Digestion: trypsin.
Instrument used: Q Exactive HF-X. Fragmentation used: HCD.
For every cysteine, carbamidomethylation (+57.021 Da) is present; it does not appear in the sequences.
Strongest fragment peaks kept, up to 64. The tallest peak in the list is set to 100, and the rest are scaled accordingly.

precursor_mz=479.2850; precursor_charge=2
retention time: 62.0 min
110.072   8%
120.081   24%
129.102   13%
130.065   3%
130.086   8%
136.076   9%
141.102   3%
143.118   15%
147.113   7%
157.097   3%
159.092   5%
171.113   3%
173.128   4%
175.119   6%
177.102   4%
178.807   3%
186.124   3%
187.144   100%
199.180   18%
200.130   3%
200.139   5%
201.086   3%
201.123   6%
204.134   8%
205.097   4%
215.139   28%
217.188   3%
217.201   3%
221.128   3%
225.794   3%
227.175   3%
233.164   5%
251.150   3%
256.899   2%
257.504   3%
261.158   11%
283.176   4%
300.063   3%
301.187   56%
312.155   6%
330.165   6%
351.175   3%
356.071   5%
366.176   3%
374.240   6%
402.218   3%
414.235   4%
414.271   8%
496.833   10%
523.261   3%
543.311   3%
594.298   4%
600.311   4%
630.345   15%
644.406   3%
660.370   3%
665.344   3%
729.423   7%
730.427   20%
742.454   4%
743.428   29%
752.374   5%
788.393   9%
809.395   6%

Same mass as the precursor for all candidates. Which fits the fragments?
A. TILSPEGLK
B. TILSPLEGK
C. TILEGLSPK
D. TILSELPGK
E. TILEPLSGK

(D)

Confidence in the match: 99%
Ions assigned: {"a2": 187.144, "y3": 301.187, "y7": 743.428, "b2": 215.139, "internal IL-CO": 199.180, "y6": 630.345, "y1-H2O": 129.102, "y4": 414.271, "y1-NH3": 130.086, "y2": 204.134, "y1": 147.113, "internal LS": 201.123, "internal LSE": 330.165, "internal LSE-H2O": 312.155, "internal LS-CO": 173.128, "y3-H2O": 283.176, "internal IL": 227.175, "y5": 543.311, "y2-H2O": 186.124}